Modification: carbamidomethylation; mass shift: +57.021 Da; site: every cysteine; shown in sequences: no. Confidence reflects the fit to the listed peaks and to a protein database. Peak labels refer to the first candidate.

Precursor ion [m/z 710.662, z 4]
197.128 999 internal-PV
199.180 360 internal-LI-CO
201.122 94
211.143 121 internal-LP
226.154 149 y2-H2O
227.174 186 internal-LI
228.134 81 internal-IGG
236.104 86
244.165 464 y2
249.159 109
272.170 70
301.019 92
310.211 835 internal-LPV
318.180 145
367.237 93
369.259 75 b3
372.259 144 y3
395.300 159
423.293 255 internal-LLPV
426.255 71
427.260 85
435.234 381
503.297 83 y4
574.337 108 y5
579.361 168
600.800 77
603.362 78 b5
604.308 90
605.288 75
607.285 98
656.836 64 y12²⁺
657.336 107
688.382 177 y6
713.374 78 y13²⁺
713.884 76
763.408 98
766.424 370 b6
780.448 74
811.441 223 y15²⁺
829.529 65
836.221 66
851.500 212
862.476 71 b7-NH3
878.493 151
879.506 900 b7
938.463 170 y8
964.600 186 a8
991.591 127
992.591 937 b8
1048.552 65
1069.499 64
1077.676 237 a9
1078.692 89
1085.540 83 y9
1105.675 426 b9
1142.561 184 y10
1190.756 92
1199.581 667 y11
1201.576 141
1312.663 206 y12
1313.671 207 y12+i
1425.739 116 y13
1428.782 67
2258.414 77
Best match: VLRYAYLILLPVLIGGFSYNAMKPK (99%)
PTMs: none
Chemical formula: C138H219N31O31S
Monoisotopic mass: 2838.6234 Da
Share of listed intensity explained: 73%
From protein: Putative monohem cytochrome c (NITMOv2_3641, A0A0K2GGE8)
Location: 140-164
Measured neutral mass: 2838.619 Da
Residues the ladder does not order: V1-R3, Y4-A5, P11-V12, S18-Y19, P24-K25

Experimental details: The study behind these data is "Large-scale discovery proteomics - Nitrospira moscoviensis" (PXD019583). Species: Nitrospira moscoviensis. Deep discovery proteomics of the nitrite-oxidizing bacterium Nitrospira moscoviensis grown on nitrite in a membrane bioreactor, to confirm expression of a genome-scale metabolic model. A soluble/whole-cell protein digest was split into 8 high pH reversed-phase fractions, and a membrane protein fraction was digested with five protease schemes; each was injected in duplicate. The sample: run type: fraction series; strain: M-1; genome: NZ_CP011801.1; material: cells; medium: NOB mineral salts medium with nitrite; setting: membrane bioreactor, steady state; extract: soluble protein fraction, high pH reversed-phase fractionated; fraction: high pH fraction 8. Protein digestion was performed with trypsin. Which instrument? Q Exactive.